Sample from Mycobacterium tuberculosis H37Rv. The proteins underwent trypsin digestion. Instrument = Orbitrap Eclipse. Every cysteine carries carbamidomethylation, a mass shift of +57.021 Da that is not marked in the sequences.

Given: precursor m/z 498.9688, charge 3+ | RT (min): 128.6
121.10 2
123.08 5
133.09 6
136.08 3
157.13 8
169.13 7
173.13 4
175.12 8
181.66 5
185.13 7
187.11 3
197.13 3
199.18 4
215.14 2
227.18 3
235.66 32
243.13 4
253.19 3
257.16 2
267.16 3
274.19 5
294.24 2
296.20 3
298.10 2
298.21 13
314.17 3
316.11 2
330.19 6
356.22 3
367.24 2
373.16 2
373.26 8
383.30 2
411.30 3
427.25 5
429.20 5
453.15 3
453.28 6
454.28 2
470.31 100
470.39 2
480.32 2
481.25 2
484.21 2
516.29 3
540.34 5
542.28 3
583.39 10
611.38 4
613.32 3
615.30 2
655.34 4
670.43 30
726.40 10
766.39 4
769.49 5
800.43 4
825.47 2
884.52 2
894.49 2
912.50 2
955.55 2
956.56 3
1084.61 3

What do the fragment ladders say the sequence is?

The precursor at m/z 498.9688, charge 3+, has a neutral mass of 1493.885 Da.

The y series goes from the C-terminus, and its starting value is water plus a proton (19.018):
y1 175.12: +156.10 = R
y2 274.19: +99.07 = V
y3 373.26: +99.07 = V
y4 470.31: +97.05 = P
y5 583.39: +113.08 = L/I
y6 670.43: +87.04 = S
y7 769.49: +99.06 = V
y8 884.52: +115.03 = D
y9 955.55: +71.03 = A
y10 1084.61: +129.06 = E
How far from the last y ion to MH+? 410.28 = residues left unassigned

b fragments, read from the N-terminus, starting with one proton (1.007):
b2 185.13: +184.12 = a mass that would fit A + L/I
b3 298.21: +113.08 = L/I
b4 411.30: +113.09 = L/I
b5 540.34: +129.04 = E
b6 611.38: +71.04 = A
b7 726.40: +115.02 = D
b8 825.47: +99.07 = V
b9 912.50: +87.03 = S

Sequence with mass gaps: [184.12 Da]LLEADVSLPVVR. L stands for leucine or isoleucine, which have the same mass.

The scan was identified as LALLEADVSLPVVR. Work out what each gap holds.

LA weighs 184.121, for the gap of 184.12.
The peptide's calculated mass is 1493.882 Da.

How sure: secure
Annotated peaks: y4 = 470.31, y4^2 = 235.66, y6 = 670.43, b3 = 298.21, b7 = 726.40, y5 = 583.39, a2 = 157.13, y3 = 373.26, y1 = 175.12, b2 = 185.13, int(PV-CO) = 169.13, y4-NH3 = 453.28, int(ALLE) = 427.25, y7 = 769.49, b5 = 540.34, int(LEAD) = 429.20, y2 = 274.19, b6 = 611.38, int(LE) = 243.13, int(LL-CO) = 199.18, int(LLE) = 356.22, b4 = 411.30, int(LL) = 227.18, int(PV) = 197.13, int(LEA) = 314.17, int(PVV) = 296.20, y10 = 1084.61, int(VS) = 187.11, y8 = 884.52, a4 = 383.30, int(EAD) = 316.11, y9 = 955.55, y2-NH3 = 257.16, b9-H2O = 894.49, b8 = 825.47, b9 = 912.50, int(EAD-H2O) = 298.10, int(LE-CO) = 215.14